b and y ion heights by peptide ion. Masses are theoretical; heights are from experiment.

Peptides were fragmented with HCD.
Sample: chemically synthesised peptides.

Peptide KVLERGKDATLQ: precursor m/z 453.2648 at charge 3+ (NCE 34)
(147.076 100) <y1>
(228.171 4) <b2>
(260.160 12) <y2>
(313.703 1) <b5(2+)>
(341.255 1) <b3>
(342.214 1) <b6(2+)>
(361.208 3) <y3>
(406.261 1) <b7(2+)>
(432.245 1) <y4>
(444.749 1) <y8(2+)>
(463.775 2) <b8(2+)>
(499.293 4) <b9(2+)>
(509.270 1) <y9(2+)>
(549.817 12) <b10(2+)>
(565.812 5) <y10(2+)>
(606.359 8) <b11(2+)>
(615.346 6) <y11(2+)>
(626.398 1) <b5>
(683.420 1) <b6>
(811.515 1) <b7>
(888.490 1) <y8>
(926.542 1) <b8>
(997.579 1) <b9>

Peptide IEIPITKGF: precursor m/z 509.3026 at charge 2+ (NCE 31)
(166.086 9) <y1>
(223.108 2) <y2>
(243.134 100) <b2>
(331.697 27) <y6(2+)>
(351.203 14) <y3>
(356.218 2) <b3>
(388.239 2) <y7(2+)>
(452.250 22) <y4>
(565.334 6) <y5>
(662.387 65) <y6>
(775.471 13) <y7>
(904.514 4) <y8>

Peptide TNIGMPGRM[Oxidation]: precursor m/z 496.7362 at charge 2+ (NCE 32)
(216.098 100) <b2>
(238.618 4) <y4(2+)>
(304.138 1) <y5(2+)>
(329.182 6) <b3>
(379.176 2) <y3>
(386.203 8) <b4>
(476.229 75) <y4>
(517.244 5) <b5>
(607.269 13) <y5>
(664.291 75) <y6>
(777.375 23) <y7>
(827.419 1) <b8>
(891.418 1) <y8>

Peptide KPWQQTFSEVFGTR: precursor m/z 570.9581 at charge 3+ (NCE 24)
(175.119 7) <y1>
(226.155 4) <b2>
(240.632 10) <y4(2+)>
(276.167 2) <y2>
(290.166 8) <y5(2+)>
(333.188 41) <y3>
(334.679 2) <b5(2+)>
(385.203 8) <b6(2+)>
(398.203 5) <y7(2+)>
(412.234 2) <b3>
(458.737 1) <b7(2+)>
(471.738 2) <y8(2+)>
(480.257 100) <y4>
(502.253 5) <b8(2+)>
(540.293 3) <b4>
(566.775 12) <b9(2+)>
(579.325 42) <y5>
(616.309 5) <b10(2+)>
(668.352 9) <b5>
(689.843 2) <b11(2+)>
(708.367 23) <y6>
(743.360 1) <y12(2+)>
(769.399 18) <b6>
(791.886 1) <y13(2+)>
(795.400 52) <y7>
(916.468 14) <b7>
(942.468 9) <y8>
(1003.500 4) <b8>
(1132.542 22) <b9>
(1231.611 4) <b10>